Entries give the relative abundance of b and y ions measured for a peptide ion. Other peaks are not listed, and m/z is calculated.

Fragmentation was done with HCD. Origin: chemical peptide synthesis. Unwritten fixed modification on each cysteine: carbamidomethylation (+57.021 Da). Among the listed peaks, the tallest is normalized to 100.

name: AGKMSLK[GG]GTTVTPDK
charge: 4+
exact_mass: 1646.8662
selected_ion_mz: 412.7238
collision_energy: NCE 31
mz: [129.066, 147.113, 180.100, 230.624, 257.161, 262.140, 280.158, 359.193, 388.201, 415.731, 444.242, 460.240, 475.233, 507.276, 545.290, 559.309, 588.317, 660.356, 818.425, 830.455, 887.477, 988.524, 1089.572]
intensity: [4.0, 30.0, 13.0, 7.0, 7.0, 36.0, 2.0, 100.0, 11.0, 4.0, 2.0, 62.0, 11.0, 5.0, 6.0, 7.0, 17.0, 7.0, 2.0, 8.0, 3.0, 3.0, 2.0]
ion: ["b2+", "y1+", "y3++", "y4++", "b3+", "y2+", "y5++", "y3+", "b4+", "b7++", "b8++", "y4+", "b5+", "y13+++", "b10++", "y5+", "b6+", "y6+", "y8+", "b7+", "b8+", "b9+", "b10+"]

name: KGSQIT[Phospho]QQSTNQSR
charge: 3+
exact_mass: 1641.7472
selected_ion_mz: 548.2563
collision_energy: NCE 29
mz: [175.119, 252.630, 262.151, 273.156, 303.154, 346.670, 390.210, 401.214, 410.699, 474.728, 476.218, 504.252, 514.298, 519.734, 570.258, 605.300, 692.332, 820.391, 823.371, 948.449, 951.430]
intensity: [4.0, 1.0, 11.0, 1.0, 5.0, 4.0, 13.0, 10.0, 3.0, 1.0, 2.0, 82.0, 25.0, 2.0, 1.0, 56.0, 100.0, 21.0, 5.0, 2.0, 3.0]
ion: ["y1+", "y4++", "y2+", "b3+", "y5++", "y6++", "y3+", "b4+", "y7++", "y8++", "b8++", "y4+", "b5+", "b9++", "b10++", "y5+", "y6+", "y7+", "b7+", "y8+", "b8+"]

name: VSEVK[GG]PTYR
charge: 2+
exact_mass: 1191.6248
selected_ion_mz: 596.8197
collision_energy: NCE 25
mz: [175.119, 187.108, 316.150, 389.714, 415.219, 439.248, 503.769, 536.283, 547.285, 657.357, 778.421, 877.489, 1006.532, 1093.564]
intensity: [7.0, 8.0, 21.0, 8.0, 11.0, 17.0, 19.0, 100.0, 35.0, 28.0, 56.0, 25.0, 15.0, 12.0]
ion: ["y1+", "b2+", "b3+", "y5++", "b4+", "y6++", "y7++", "y4+", "y8++", "b5+", "y5+", "y6+", "y7+", "y8+"]

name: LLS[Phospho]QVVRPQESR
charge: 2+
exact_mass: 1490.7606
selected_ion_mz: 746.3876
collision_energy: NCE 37
mz: [175.119, 227.175, 262.151, 386.707, 391.194, 436.241, 485.775, 519.252, 549.804, 616.305, 772.406, 871.474, 970.543, 1098.601]
intensity: [30.0, 8.0, 100.0, 3.0, 4.0, 6.0, 8.0, 1.0, 17.0, 63.0, 2.0, 3.0, 1.0, 2.0]
ion: ["y1+", "b2+", "y2+", "y6++", "y3+", "y7++", "y8++", "y4+", "y9++", "y5+", "y6+", "y7+", "y8+", "y9+"]

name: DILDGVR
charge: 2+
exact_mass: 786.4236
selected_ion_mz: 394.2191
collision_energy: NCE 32
mz: [175.119, 229.118, 331.209, 446.236, 559.320]
intensity: [15.0, 17.0, 76.0, 38.0, 100.0]
ion: ["y1+", "b2+", "y3+", "y4+", "y5+"]

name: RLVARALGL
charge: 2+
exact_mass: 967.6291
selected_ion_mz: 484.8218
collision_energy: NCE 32
mz: [132.102, 189.123, 270.192, 298.703, 302.207, 334.222, 369.261, 390.764, 419.275, 440.298, 529.346, 600.383, 699.451, 812.535]
intensity: [30.4, 81.0, 6.3, 50.6, 8.9, 20.3, 19.0, 16.5, 21.5, 12.7, 3.8, 30.4, 96.2, 100.0]
ion: ["y1+", "y2+", "b2+", "b5++", "y3+", "b6++", "b3+", "b7++", "b8++", "b4+", "y5+", "y6+", "y7+", "y8+"]